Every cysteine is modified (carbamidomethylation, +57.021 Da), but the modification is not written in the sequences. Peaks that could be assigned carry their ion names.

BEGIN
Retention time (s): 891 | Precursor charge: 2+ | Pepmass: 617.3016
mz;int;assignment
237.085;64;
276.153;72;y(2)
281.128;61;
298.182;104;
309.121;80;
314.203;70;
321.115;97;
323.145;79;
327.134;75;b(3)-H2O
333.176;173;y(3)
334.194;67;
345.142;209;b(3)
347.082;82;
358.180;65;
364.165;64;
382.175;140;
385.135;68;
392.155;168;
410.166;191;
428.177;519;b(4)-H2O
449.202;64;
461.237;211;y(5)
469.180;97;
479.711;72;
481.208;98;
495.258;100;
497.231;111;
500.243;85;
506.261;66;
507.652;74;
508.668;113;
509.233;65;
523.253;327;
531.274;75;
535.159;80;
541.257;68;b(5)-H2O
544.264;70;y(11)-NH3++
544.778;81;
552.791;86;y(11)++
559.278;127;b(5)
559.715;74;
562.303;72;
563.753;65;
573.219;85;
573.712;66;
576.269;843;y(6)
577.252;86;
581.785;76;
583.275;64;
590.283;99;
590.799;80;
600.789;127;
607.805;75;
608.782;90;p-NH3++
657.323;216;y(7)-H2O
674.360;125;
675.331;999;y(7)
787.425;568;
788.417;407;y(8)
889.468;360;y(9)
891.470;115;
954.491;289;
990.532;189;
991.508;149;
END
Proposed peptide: ENTTIVDGAGQ(+0.98)K
Est. probability: 0.98
Monoisotopic mass: 1232.5885 Da | Protein match: Chaperonin GroEL (groEL, P0CB35) | Residues: 328-339 | Species: Brucella abortus | Measured neutral mass: 1232.589 Da | Order not shown by the fragments: N2-T3, G8-A9, Q11-K12

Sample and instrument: Material from Brucella abortus was analysed. Recorded for this sample: material: cell lysate; extract: Strep-tag affinity pull-down of MpcA (MagStrep XT beads). The protein sample was treated with trypsin for digestion. The data come from timsTOF Pro.